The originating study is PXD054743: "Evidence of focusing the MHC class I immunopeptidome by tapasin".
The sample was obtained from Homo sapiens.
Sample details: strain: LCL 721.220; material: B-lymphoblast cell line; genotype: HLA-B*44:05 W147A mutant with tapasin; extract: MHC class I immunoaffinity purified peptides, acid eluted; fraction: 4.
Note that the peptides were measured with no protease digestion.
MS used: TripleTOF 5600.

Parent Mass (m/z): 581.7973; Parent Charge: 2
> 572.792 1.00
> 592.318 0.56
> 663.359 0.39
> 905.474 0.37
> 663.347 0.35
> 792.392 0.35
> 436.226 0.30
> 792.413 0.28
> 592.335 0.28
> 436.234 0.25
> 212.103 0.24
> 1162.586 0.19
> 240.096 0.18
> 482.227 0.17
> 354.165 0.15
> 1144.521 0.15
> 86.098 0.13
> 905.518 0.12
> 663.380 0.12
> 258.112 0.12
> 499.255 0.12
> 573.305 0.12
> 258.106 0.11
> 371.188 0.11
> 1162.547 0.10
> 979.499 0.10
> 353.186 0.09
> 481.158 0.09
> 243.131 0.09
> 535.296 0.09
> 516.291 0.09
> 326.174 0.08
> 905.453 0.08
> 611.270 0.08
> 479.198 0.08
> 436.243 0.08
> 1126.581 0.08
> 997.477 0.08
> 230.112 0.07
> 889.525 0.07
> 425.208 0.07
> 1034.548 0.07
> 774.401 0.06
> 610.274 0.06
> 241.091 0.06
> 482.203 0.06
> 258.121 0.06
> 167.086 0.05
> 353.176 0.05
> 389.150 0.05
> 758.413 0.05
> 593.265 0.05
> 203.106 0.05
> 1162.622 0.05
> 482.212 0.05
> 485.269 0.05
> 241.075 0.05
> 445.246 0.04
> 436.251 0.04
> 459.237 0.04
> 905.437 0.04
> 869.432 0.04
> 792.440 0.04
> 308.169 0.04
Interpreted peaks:
572.792  prec-H2O^2+
592.318  y_6
663.359  y_7
905.474  y_9
792.392  y_8
436.234  y_4
1162.586  prec
240.096  b_2-H2O
482.227  b_4-H2O
354.165  b_3-NH3
86.098  immonium L/I
499.255  b_10^2+
258.106  b_2
371.188  b_3
979.499  b_10-H2O
353.186  b_3-H2O
243.131  internal-EL
535.296  y_5
611.270  b_6-NH3
997.477  b_10
230.112  a_2
1034.548  y_10
774.401  y_8-H2O
610.274  b_6-H2O
241.075  b_2-NH3
Match: QELEAGVGGRF
Certainty: 0.99
Not ruled out: none found
Chemical formula: C50H79N15O17
Precursor error: +1.9 ppm
Matched intensity: 56%
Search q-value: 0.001
Protein: Protein arginine N-methyltransferase 6 (PRMT6, Q96LA8)